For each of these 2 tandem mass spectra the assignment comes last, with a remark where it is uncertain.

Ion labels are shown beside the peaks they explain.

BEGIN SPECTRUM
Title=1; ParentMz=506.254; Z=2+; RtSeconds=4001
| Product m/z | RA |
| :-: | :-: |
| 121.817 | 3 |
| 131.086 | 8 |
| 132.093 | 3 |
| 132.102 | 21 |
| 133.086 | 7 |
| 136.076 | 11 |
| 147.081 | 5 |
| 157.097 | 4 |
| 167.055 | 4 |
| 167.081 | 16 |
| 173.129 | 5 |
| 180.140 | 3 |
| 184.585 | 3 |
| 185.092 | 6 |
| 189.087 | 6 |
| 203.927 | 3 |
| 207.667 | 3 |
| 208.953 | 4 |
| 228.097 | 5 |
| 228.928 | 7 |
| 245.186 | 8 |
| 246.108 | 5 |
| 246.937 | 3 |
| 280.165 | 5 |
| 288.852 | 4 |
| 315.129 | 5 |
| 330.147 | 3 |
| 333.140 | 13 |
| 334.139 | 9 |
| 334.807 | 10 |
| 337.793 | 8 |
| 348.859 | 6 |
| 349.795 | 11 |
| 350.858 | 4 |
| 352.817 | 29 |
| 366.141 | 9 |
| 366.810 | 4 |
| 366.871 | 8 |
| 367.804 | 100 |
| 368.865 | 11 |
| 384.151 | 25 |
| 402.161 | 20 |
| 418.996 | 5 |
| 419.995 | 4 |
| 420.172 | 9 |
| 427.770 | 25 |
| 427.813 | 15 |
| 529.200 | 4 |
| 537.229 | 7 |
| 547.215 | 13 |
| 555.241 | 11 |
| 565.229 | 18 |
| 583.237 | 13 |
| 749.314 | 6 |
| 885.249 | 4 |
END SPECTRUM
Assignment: none found

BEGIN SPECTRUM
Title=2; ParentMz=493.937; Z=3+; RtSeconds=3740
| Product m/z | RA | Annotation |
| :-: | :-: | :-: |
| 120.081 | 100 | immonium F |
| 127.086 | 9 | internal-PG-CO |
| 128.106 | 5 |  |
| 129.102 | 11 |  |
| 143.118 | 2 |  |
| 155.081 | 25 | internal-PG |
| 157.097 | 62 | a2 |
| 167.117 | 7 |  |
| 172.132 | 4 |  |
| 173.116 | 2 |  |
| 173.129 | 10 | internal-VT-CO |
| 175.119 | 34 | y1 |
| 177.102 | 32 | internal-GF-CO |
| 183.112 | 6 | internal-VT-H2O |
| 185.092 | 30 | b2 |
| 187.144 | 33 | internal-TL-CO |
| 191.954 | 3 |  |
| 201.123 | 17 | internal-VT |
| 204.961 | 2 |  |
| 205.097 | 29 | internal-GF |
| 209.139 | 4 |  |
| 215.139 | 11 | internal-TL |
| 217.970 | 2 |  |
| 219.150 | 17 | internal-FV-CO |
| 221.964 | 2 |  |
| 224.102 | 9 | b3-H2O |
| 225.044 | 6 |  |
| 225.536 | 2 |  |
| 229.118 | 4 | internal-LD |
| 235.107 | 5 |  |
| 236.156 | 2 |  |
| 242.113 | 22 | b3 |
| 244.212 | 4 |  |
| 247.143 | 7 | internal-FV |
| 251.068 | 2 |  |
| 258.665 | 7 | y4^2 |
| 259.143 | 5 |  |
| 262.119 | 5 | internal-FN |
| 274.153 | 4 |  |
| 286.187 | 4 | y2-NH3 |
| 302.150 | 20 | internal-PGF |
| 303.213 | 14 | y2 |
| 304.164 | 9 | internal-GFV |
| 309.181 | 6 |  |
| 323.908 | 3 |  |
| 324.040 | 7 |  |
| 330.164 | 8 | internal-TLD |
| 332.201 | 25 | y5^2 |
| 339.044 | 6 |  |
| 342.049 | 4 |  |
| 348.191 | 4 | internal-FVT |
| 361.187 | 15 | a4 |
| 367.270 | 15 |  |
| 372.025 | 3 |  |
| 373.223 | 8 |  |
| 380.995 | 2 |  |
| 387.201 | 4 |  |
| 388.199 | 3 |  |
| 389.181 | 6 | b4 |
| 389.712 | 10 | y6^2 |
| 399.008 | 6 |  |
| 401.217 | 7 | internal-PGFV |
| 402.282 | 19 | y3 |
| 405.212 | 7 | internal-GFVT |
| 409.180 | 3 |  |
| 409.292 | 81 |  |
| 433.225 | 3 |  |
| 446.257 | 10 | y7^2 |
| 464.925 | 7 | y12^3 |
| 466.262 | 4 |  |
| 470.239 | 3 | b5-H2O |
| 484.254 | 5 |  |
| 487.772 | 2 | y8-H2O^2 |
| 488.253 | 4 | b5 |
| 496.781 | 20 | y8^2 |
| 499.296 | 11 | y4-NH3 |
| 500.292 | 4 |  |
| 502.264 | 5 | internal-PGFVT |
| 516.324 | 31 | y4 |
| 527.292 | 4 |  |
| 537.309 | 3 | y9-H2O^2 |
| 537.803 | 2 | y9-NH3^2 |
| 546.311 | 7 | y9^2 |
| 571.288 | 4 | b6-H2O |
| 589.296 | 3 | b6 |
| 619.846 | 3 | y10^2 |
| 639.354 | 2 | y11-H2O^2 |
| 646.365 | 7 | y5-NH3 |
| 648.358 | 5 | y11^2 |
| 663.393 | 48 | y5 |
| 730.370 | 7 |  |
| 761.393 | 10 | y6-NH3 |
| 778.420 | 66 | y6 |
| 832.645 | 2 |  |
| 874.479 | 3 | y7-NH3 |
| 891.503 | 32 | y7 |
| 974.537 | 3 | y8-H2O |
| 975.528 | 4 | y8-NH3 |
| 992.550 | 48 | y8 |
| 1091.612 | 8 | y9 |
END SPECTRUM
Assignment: SPGFVTLDFNVKR - 99%

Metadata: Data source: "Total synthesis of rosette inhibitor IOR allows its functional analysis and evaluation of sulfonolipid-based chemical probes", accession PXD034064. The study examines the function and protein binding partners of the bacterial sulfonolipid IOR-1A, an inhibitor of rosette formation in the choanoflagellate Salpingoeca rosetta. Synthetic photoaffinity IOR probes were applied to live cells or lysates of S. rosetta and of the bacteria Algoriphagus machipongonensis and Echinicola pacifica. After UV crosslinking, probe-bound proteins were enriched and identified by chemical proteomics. Proteins were cut into peptides with trypsin.